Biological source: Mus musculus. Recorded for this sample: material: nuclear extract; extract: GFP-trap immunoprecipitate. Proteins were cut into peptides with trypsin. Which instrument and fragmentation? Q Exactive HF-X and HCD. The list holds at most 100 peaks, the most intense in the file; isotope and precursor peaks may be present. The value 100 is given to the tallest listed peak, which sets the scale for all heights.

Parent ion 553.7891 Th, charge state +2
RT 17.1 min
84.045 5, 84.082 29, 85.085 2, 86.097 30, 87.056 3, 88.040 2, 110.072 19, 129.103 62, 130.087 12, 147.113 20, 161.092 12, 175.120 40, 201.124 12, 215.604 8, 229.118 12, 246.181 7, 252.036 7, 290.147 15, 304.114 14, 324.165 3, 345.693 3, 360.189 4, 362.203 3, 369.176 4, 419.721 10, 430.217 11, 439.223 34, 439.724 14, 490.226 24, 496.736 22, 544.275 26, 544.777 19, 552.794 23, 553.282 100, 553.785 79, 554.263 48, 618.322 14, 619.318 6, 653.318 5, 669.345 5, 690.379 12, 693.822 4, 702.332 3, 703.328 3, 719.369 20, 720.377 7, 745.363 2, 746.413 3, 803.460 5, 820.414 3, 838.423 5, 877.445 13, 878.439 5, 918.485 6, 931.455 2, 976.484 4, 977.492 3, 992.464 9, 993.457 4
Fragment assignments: [(553.785, "prec^2"), (129.103, "y1-H2O"), (86.097, "imm. L/I"), (84.082, "imm. K-NH3"), (544.275, "y5-H2O"), (147.113, "y1"), (304.114, "b3"), (690.379, "y6"), (161.092, "a2"), (130.087, "y1-NH3"), (918.485, "y8"), (84.045, "imm. E-H2O"), (803.460, "y7"), (362.203, "y3"), (345.693, "y6^2"), (745.363, "b7"), (88.040, "imm. D"), (85.085, "imm. K-NH3 13C")]
Likeliest peptide: STDIKEASQK [near certain, 99%]
Modified residues: none | Molecular formula: C45H79N13O19 | Calculated mass: 1105.5615 Da | Explained intensity: 37% | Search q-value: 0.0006 | Protein's organism: Mus musculus | Stretches of unproven order: S1-T2, K5-A7, S8-Q9